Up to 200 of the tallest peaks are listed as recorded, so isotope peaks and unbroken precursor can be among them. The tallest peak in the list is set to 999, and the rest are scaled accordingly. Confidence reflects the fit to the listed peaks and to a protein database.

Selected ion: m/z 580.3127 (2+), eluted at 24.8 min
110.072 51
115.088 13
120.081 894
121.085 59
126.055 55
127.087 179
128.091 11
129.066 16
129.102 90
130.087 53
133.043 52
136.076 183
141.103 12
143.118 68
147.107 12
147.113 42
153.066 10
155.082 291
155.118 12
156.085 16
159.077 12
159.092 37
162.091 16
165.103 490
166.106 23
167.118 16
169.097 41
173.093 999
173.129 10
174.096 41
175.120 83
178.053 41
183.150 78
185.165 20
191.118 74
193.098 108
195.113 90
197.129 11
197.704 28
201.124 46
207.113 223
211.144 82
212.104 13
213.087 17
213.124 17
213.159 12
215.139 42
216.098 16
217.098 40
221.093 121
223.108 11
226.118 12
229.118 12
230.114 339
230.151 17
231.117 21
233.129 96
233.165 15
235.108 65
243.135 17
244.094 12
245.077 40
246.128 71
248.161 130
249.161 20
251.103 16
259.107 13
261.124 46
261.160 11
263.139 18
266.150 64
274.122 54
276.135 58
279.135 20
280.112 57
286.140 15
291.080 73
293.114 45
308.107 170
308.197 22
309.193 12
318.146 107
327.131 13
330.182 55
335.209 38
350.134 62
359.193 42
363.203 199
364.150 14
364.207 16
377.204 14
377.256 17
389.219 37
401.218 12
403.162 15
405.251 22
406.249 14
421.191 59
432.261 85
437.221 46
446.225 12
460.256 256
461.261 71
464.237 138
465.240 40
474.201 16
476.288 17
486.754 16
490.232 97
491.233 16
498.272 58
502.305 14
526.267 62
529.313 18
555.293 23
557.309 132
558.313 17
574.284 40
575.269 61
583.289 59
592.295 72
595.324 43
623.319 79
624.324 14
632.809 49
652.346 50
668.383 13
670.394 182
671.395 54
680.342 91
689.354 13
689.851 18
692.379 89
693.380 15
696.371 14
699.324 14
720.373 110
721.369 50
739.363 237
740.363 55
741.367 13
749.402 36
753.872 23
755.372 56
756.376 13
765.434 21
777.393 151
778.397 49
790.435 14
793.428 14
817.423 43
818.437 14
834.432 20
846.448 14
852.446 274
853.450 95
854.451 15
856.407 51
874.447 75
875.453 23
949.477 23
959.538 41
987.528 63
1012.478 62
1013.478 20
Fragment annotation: 173.093 (y2 +PG), 230.114 (y3 +G), 490.232 (y5 +PY), 755.372 (y8 +PPA), 949.477 (y10 +PP), 211.144 (b2 +IP), 308.197 (b3 +P), 405.251 (b4 +P), 502.305 (b5 +P), 670.394 (b7 +PA), 987.528 (b10 +PYG), 155.082 (y2-H2O), 212.104 (y3-H2O), 183.150 (a2), 377.256 (a4), 959.538 (a10), 266.150 (internal PPA), 318.146 (internal PYG), 363.203 (internal PPPA), 389.219 (internal PPPP), 460.256 (internal PPPPA), 526.267 (internal PPAPY), 557.309 (internal PPPPPA), 583.289 (internal PPAPYG), 623.319 (internal PPPAPY), 136.076 (imm(Y)), 156.085 (y2-H2O isotope), 174.096 (y2 isotope), 231.117 (y3 isotope), 364.207 (internal PPPA isotope), 461.261 (internal PPPPA isotope), 491.233 (y5 isotope), 558.313 (internal PPPPPA isotope), 624.324 (internal PPPAPY isotope), 671.395 (b7 isotope), 756.376 (y8 isotope)
Putative peptide: IPPPPPAPYGPG (prob. 99%)
Modifications: none
Monoisotopic mass: 1158.6073 Da
Precursor mass error: +3.0 ppm
Matched intensity: 34%
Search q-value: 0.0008
Protein match: Submaxillary gland androgen-regulated protein 3B (SMR3B, P02814)
Organism: Homo sapiens
Peptide ends: one end was not made by the enzyme

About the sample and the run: The sample was prepared from Homo sapiens. Sample conditions: material: sputum. The proteins had been digested by trypsin. Instrument: Q Exactive HF.